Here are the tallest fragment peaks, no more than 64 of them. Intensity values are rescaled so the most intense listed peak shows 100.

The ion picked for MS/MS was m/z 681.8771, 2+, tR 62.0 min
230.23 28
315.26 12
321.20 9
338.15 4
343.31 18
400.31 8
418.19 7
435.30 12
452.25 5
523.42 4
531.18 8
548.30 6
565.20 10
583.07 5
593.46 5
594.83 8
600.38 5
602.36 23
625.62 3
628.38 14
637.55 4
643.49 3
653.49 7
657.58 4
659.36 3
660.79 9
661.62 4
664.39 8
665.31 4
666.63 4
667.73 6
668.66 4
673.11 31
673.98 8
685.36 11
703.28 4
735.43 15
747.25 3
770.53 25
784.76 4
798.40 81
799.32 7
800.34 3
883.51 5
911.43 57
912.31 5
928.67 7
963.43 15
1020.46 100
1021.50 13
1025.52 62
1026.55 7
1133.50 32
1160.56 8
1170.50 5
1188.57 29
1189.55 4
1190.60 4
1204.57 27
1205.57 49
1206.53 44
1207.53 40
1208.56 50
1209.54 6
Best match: (+229.16)-LGC(+125.05)GILNYR
Probability: 99%
Other contenders: nothing close
Modifications: a TMT 6/10/11-plex tag on the N-terminus and N-ethylmaleimide on C3; Molecular formula: C58[13C]4H100N15[15N]O16S; Theoretical neutral mass: 1361.7328 Da; Bonds covered: 8 of 8; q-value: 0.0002; Species: Mus musculus; Measured neutral mass: 1361.740 Da; Residues whose order the peaks leave open: none
Explained peaks:
- a1, 315.26
- y2-NH3, 321.20
- y2, 338.15
- b1, 343.31
- b2, 400.31
- y3, 452.25
- y4-NH3, 548.30
- y4, 565.20
- a3, 600.38
- b3, 628.38
- precursor-H2O++, 673.11
- b4, 685.36
- y6, 735.43
- b5, 798.40
- b5 iso1, 799.32
- a6, 883.51
- b6, 911.43
- b6 iso1, 912.31
- y7, 963.43
- y8, 1020.46
- y8 iso1, 1021.50
- b7, 1025.52
- b7 iso1, 1026.55
- a8, 1160.56
- b8-H2O, 1170.50
- b8, 1188.57
- b8 iso1, 1189.55

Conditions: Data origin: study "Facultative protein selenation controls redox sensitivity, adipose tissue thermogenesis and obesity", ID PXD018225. Sample from Mus musculus. The enzyme used for digestion was trypsin. These are CID spectra acquired on LTQ Orbitrap Velos. Fragment m/z values are accurate only to about 0.5.